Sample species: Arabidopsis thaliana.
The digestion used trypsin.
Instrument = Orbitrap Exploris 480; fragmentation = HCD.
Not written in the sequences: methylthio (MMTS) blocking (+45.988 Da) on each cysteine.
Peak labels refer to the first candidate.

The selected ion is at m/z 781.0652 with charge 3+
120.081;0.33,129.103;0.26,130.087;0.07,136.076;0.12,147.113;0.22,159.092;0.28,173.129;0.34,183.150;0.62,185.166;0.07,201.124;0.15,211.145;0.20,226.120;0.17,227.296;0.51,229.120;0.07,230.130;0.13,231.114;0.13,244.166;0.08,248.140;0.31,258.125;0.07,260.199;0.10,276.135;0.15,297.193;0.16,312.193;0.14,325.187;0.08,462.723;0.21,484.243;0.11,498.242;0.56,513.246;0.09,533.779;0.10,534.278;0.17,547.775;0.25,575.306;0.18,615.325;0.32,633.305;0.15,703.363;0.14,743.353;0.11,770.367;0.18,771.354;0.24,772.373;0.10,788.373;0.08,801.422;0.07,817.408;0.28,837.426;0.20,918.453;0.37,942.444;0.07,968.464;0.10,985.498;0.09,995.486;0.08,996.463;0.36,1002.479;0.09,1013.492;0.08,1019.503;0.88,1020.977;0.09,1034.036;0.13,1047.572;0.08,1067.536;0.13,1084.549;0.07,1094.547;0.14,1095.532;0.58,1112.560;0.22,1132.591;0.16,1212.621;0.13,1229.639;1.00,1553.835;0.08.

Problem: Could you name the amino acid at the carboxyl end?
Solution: Lysine (K).

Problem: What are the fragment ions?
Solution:
mz,ion
147.113,y1 +K
260.199,y2 +L
575.306,y5 +GEE
703.363,y6 +Q
817.408,y7 +N
918.453,y8 +T
1019.503,y9 +T
1132.591,y10 +I
1229.639,y11 +P
615.325,y11^2+
1553.835,y15
276.135,b2 +QF
788.373,b6
942.444,b8 +PG
1013.492,b9 +A
1112.560,b10 +V
129.103,y1-18
130.087,y1-17
1002.479,y9-17
1212.621,y11-17
837.426,y16-17^2+
258.125,b2-18
633.305,b5-18
770.367,b6-18
771.354,b6-17
462.723,b8-18^2+
995.486,b9-18
996.463,b9-17
498.242,b9-18^2+
1094.547,b10-18
1095.532,b10-17
547.775,b10-18^2+
968.464,b18-17^2+
248.140,a2
985.498,a9
183.150,PI-28 internal
201.124,ID-28 internal
211.145,PI internal
226.120,PGA internal
229.120,ID internal
312.193,PIT internal
325.187,PGAV internal
513.246,FIDH internal
120.081,F immonium

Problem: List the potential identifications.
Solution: QFFIDHPGAVPITTNQGEELK - 99%

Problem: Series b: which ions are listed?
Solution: b2, b6, b8, b9 and b10.